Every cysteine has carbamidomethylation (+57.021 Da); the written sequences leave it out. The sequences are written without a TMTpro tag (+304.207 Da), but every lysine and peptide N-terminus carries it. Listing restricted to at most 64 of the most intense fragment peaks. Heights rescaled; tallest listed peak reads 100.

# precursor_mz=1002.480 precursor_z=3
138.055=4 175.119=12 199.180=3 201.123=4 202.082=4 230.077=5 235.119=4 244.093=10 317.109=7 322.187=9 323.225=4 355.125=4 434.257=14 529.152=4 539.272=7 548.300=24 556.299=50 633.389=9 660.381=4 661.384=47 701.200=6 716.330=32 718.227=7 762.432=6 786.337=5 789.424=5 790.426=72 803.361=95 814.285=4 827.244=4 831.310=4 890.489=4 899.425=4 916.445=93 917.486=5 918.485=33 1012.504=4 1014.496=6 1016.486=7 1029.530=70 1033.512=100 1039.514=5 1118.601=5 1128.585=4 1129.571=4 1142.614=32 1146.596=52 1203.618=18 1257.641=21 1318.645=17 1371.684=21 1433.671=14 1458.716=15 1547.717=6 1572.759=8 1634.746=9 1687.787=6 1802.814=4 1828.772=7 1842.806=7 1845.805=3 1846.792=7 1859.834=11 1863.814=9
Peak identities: 175.119 y_1 +R | 322.187 y_2 +F | 556.299 y_4 +PH | 716.330 y_5 +C | 803.361 y_6 +S | 916.445 y_7 +L | 1029.530 y_8 +L | 1142.614 y_9 +L | 1257.641 y_10 +D | 1371.684 y_11 +N | 1458.716 y_12 +S | 1572.759 y_13 +N | 1687.787 y_14 +D | 1802.814 y_15 +D | 1859.834 y_16 +G | 434.257 b_1 +E | 548.300 b_2 +N | 661.384 b_3 +L | 790.426 b_4 +E | 918.485 b_5 +Q | 1033.512 b_6 +D | 1146.596 b_7 +L | 1203.618 b_8 +G | 1318.645 b_9 +D | 1433.671 b_10 +D | 1547.717 b_11 +N | 1634.746 b_12 +S | 1863.814 b_14 +ND | 539.272 y_4-NH3 | 786.337 y_6-NH3 | 899.425 y_7-NH3 | 1012.504 y_8-NH3 | 1842.806 y_16-NH3 | 1016.486 b_6-NH3 | 1128.585 b_7-H2O | 1129.571 b_7-NH3 | 1845.805 b_14-H2O | 1846.792 b_14-NH3 | 633.389 a_3 | 762.432 a_4 | 890.489 a_5 | 1118.601 a_7 | 201.123 int. LS | 202.082 int. NS | 230.077 int. DN | 235.119 int. PH | 244.093 int. QD | 317.109 int. DNS
Leading candidate: ENLEQDLGDDNSNDLLLSCPHFR (0.99)
Theoretical neutral mass: 3004.4157 Da | Intensity explained: 93% | Source protein: Signal-induced proliferation-associated 1 like 3 (Sipa1l3, F1LYG2) | Protein positions: 402-424 | Taxon: Rattus norvegicus

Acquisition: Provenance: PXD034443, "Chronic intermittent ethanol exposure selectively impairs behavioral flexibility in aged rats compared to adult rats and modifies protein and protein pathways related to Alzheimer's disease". The biological source of the sample is Rattus norvegicus. Sample details: material: hippocampus; time: aged (70 weeks old at start); tmt mix: ethanol gavage and water gavage rats; fraction: 10. Enzyme: trypsin. Instrument = Q Exactive HF.